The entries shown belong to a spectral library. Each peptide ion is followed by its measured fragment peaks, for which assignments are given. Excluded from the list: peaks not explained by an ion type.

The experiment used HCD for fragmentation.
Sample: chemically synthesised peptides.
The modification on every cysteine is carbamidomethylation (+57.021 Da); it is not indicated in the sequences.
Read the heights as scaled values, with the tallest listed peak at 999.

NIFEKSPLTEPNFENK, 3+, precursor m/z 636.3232
(120.08,302) = immonium F
(129.10,719) = y1-18
(130.09,114) = y1-17
(147.11,205) = y1
(183.15,109) = internal-PL-28
(185.09,54) = internal-SP
(200.14,999) = a2
(211.14,65) = internal-PL
(212.10,108) = internal-PN
(215.14,54) = internal-LT
(216.14,53) = internal-KS
(228.13,214) = b2
(240.13,107) = internal-EK-18
(244.13,57) = y2-17
(249.12,78) = internal-FE-28
(258.15,49) = internal-EK
(261.16,155) = y2
(277.12,84) = internal-FE
(359.17,67) = internal-PNF
(372.19,55) = y3-18
(374.69,105) = y6(2+)
(390.20,51) = y3
(405.21,61) = internal-FEK
(441.23,52) = internal-PLTE
(488.21,77) = internal-EPNF
(492.24,164) = internal-FEKS
(537.27,87) = y4
(651.31,80) = y5
(702.37,75) = y12(2+)
(719.37,67) = b6
(731.33,97) = y6-17
(748.36,552) = y6
(859.40,72) = y7-18
(877.41,41) = y7
(978.45,105) = y8
(1188.59,166) = y10
(1275.63,65) = y11
Est. probability: 99%

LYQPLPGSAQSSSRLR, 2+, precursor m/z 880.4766
(101.07,376) = immonium Q
(136.08,305) = immonium Y
(175.12,294) = y1
(183.15,207) = internal-PL-28
(211.14,79) = internal-PL
(249.16,503) = a2
(277.15,351) = b2
(292.13,227) = internal-YQ
(339.20,127) = internal-QPL
(405.21,411) = b3
(502.26,100) = b4
(564.30,87) = y11-18(2+)
(564.79,467) = y11-17(2+)
(573.30,836) = y11(2+)
(669.37,79) = y13-18(2+)
(669.86,116) = y13-17(2+)
(678.37,999) = y13(2+)
(705.40,66) = y6
(733.40,100) = y14-18(2+)
(733.89,382) = y14-17(2+)
(742.40,307) = y14(2+)
(816.42,118) = y7-17
(823.93,138) = y15(2+)
(833.46,75) = y7
(871.47,349) = p-18(2+)
(887.47,81) = y8-17
(904.50,54) = y8
(1031.53,71) = y10-17
(1048.54,73) = y10
(1127.59,129) = y11-18
(1128.58,790) = y11-17
(1145.60,686) = y11
(1241.67,76) = y12-17
(1258.68,101) = y12
(1337.73,84) = y13-18
(1338.71,537) = y13-17
(1355.73,513) = y13
(1466.76,60) = y14-17
Est. probability: 99%

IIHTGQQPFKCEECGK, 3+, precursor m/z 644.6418
(101.07,120) = immonium Q
(102.05,54) = immonium E
(110.07,639) = immonium H
(120.08,85) = immonium F
(129.10,999) = y1-18
(130.09,236) = y1-17
(133.04,121) = immonium C(cam)
(147.11,301) = y1
(186.12,111) = y2-18
(199.18,191) = a2
(204.13,166) = y2
(269.12,59) = internal-TGQ-18
(287.14,110) = internal-TGQ
(364.16,254) = y3
(364.23,138) = b3
(419.12,103) = internal-CEE
(424.19,65) = internal-HTGQ
(475.20,61) = y4-18
(493.21,79) = y4
(778.41,55) = b7
(782.28,240) = y6
(910.37,167) = y7
(1154.50,284) = y9
(1265.53,62) = y10-17
Est. probability: 99%

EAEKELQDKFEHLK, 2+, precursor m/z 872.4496
(129.10,45) = y1-18
(397.26,69) = y3
(458.23,45) = b4
(526.30,61) = y4
(587.27,91) = b5
(673.38,71) = y5
(707.89,166) = y11(2+)
(742.85,109) = b12(2+)
(772.40,80) = y12(2+)
(790.39,107) = b13-18(2+)
(799.41,320) = b13(2+)
(801.47,109) = y6
(863.44,999) = p-18(2+)
(916.49,86) = y7
(943.44,52) = b8
(1044.56,66) = y8
(1140.62,51) = y9-17
(1157.63,123) = y9
(1286.68,136) = y10
(1347.64,60) = b11
Est. probability: 99%